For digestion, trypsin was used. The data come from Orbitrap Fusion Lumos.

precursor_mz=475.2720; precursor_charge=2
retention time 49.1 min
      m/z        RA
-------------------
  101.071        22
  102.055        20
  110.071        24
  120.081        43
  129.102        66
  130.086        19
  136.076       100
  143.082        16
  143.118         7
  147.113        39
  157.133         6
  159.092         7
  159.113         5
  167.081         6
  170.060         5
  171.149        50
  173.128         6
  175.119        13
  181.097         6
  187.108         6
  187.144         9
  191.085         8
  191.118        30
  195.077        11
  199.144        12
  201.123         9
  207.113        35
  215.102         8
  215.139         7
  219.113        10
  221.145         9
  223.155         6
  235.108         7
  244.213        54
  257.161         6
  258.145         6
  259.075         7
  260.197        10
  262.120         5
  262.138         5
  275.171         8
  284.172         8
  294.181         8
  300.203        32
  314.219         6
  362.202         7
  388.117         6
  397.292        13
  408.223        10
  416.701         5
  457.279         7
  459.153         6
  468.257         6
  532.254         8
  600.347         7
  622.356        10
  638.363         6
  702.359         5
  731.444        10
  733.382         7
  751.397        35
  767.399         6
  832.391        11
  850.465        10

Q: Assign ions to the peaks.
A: 147.113 [y1+], 294.181 [y2+], 408.223 [y3+], 622.356 [y5+], 751.397 [y6+], 850.465 [y7+], 199.144 [b2+], 129.102 [y1-H2O+], 130.086 [y1-NH3+], 733.382 [y6-H2O+], 171.149 [a2+], 102.055 [Imm-E], 120.081 [Imm-F]

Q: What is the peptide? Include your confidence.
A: VVETINFK
Assignment confidence: 0.99
Other contenders: nothing close

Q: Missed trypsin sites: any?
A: None present.

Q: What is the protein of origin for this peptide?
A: SH3 domain-containing protein (EHI_055350, B1N4I1), residues 60 to 67.

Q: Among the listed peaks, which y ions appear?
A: y1, y2, y3, y5, y6 and y7.

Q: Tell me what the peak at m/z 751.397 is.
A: mz=751.397; ion=y6+; description=the last 6 residues (ETINFK), charge 1+